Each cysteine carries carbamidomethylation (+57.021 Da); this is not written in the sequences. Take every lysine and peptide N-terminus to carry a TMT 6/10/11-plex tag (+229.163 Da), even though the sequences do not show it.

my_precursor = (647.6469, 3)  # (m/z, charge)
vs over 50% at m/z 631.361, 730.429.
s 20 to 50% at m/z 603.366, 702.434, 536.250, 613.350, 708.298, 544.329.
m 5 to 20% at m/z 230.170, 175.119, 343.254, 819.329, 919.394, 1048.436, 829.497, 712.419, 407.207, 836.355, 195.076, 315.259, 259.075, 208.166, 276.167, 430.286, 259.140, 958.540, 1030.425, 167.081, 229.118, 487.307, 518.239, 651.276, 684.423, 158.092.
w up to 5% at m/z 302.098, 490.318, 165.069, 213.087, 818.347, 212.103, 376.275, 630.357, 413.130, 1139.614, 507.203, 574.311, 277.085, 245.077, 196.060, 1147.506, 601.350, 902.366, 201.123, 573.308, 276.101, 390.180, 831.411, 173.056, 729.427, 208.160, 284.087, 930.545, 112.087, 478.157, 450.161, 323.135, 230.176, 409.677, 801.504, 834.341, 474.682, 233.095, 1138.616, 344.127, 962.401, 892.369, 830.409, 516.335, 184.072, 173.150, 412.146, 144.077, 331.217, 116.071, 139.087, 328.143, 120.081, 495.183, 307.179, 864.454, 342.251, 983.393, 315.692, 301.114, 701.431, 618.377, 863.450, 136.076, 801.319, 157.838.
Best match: ISGGSVVEM[+15.9949]QGDEMTR
Estimated confidence: 0.99
PTMs: oxidation on M9; Formula: C75[13C]4H134N21[15N]O30S2; Calculated mass: 1939.9182 Da; Mass error: +0.3 ppm; Bonds covered: 15 of 15; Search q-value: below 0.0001; Stretches of unproven order: none
Matched peaks: 112.087 (R-NH3 immonium), 158.092 (y1-NH3), 173.056 (GD internal), 175.119 (y1), 201.123 (VE-CO internal), 229.118 (VE internal), 230.170 (cleaved tag), 233.095 (MT internal), 245.077 (DE internal), 259.075 (EM[+15.9949]-H2O internal), 259.140 (y2-NH3), 276.101 (M[+15.9949]Q internal), 276.167 (y2), 277.085 (EM[+15.9949] internal), 284.087 (GDE-H2O internal), 301.114 (QGD internal), 302.098 (GDE internal), 315.259 (a1), 343.254 (b1), 390.180 (y3-NH3), 407.207 (y3), 409.677 (y7-H2O^2+), 430.286 (b2), 487.307 (b3), 516.335 (a4), 518.239 (y4-H2O), 536.250 (y4), 544.329 (b4), 603.366 (a5), 613.350 (b5-H2O), 631.361 (b5), 651.276 (y5), 702.434 (a6), 708.298 (y6), 712.419 (b6-H2O), 730.429 (b6), 801.504 (a7), 818.347 (y7-H2O), 819.329 (y7-NH3), 829.497 (b7), 836.355 (y7), 919.394 (y8-CH4SO), 930.545 (a8), 958.540 (b8), 983.393 (y8), 1048.436 (y9-CH4SO), 1147.506 (y10-CH4SO)

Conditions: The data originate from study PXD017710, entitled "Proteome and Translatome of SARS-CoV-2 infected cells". The material is from Homo sapiens. Experimental condition: run type: fraction series; material: cells; fraction: 3. Digestion was done with trypsin. Acquisition details: instrument Q Exactive HF, fragmentation HCD.